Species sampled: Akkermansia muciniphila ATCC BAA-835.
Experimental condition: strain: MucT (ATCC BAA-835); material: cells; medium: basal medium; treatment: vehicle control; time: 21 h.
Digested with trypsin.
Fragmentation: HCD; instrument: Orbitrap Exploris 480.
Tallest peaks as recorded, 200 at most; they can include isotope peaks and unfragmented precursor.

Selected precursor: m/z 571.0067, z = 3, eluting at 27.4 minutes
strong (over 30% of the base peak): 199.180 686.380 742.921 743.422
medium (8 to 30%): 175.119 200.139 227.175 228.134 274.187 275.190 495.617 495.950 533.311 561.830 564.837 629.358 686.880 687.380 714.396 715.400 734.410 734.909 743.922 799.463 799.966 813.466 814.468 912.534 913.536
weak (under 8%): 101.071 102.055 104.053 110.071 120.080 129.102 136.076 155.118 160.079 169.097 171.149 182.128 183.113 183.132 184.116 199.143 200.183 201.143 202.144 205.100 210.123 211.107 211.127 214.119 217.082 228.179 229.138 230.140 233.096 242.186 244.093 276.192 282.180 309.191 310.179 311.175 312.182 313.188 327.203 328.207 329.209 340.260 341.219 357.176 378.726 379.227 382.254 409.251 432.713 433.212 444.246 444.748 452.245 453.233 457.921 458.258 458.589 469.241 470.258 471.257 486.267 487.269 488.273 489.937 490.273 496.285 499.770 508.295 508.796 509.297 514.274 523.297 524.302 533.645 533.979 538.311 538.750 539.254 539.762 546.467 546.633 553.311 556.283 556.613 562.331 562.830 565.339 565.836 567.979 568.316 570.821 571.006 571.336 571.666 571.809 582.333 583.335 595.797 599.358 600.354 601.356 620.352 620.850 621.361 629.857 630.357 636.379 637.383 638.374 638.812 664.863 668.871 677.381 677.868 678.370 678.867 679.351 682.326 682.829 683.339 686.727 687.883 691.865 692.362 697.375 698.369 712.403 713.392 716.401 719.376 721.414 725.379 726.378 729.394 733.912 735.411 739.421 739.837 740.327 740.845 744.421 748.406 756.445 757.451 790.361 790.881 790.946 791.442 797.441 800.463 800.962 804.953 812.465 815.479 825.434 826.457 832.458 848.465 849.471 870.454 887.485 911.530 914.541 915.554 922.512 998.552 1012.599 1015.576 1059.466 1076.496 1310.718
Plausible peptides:
* IILNELKMPLNTRR 99%
PTMs: none; Elemental formula: C75H135N23O20S; Calculated mass: 1709.9974 Da; Bonds covered: 9 of 13; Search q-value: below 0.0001; Residues whose order the peaks leave open: P9-R13
What each peak is:
* 102.055 = immonium E
* 104.053 = immonium M
* 175.119 = y(1)
* 199.180 = a(2)
* 200.139 = int(LN-CO)
* 200.183 = a(2)+i
* 201.143 = int(LN-CO)+i
* 202.144 = int(LN-CO)+2i
* 227.175 = b(2)
* 228.134 = int(LN)
* 228.179 = b(2)+i
* 229.138 = int(LN)+i
* 230.140 = int(LN)+2i
* 242.186 = int(LK)
* 244.093 = int(NE)
* 340.260 = b(3)
* 341.219 = int(ILN)
* 357.176 = int(LNE)
* 378.726 = y(6)²⁺
* 379.227 = y(6)²⁺+i
* 444.246 = y(7)²⁺
* 444.748 = y(7)²⁺+i
* 457.921 = y(11)³⁺
* 458.258 = y(11)³⁺+i
* 458.589 = y(11)³⁺+2i
* 470.258 = int(ILNE)
* 471.257 = int(ILNE)+i
* 495.617 = y(12)³⁺
* 495.950 = y(12)³⁺+i
* 496.285 = y(12)³⁺+2i
* 508.295 = y(8)²⁺
* 508.796 = y(8)²⁺+i
* 509.297 = y(8)²⁺+2i
* 533.311 = y(13)³⁺
* 533.645 = y(13)³⁺+i
* 533.979 = y(13)³⁺+2i
* 564.837 = y(9)²⁺
* 565.339 = y(9)²⁺+i
* 565.836 = y(9)²⁺+2i
* 571.006 = precursor³⁺
* 571.336 = precursor³⁺+i
* 571.666 = precursor³⁺+2i
* 582.333 = int(PLNTR)
* 620.352 = y(10)-H2O²⁺
* 620.850 = y(10)-H2O²⁺+i
* 629.358 = y(10)²⁺
* 629.857 = y(10)²⁺+i
* 630.357 = y(10)²⁺+2i
* 677.381 = y(11)-H2O²⁺
* 677.868 = y(11)-NH3²⁺
* 678.370 = y(11)-NH3²⁺+i
* 678.867 = y(11)-NH3²⁺+2i
* 686.380 = y(11)²⁺
* 686.880 = y(11)²⁺+i
* 687.380 = y(11)²⁺+2i
* 687.883 = y(11)²⁺+3i
* 733.912 = y(12)-H2O²⁺
* 734.410 = y(12)-NH3²⁺
* 734.909 = y(12)-NH3²⁺+i
* 735.411 = y(12)-NH3²⁺+2i
* 739.421 = y(6)-NH3
* 742.921 = y(12)²⁺
* 743.422 = y(12)²⁺+i
* 743.922 = y(12)²⁺+2i
* 744.421 = y(12)²⁺+3i
* 756.445 = y(6)
* 757.451 = y(6)+i
* 790.946 = y(13)-NH3²⁺
* 791.442 = y(13)-NH3²⁺+i
* 799.463 = y(13)²⁺
* 799.966 = y(13)²⁺+i
* 800.463 = y(13)²⁺+2i
* 800.962 = y(13)²⁺+3i
* 870.454 = y(7)-NH3
* 887.485 = y(7)
* 998.552 = y(8)-NH3
* 1015.576 = y(8)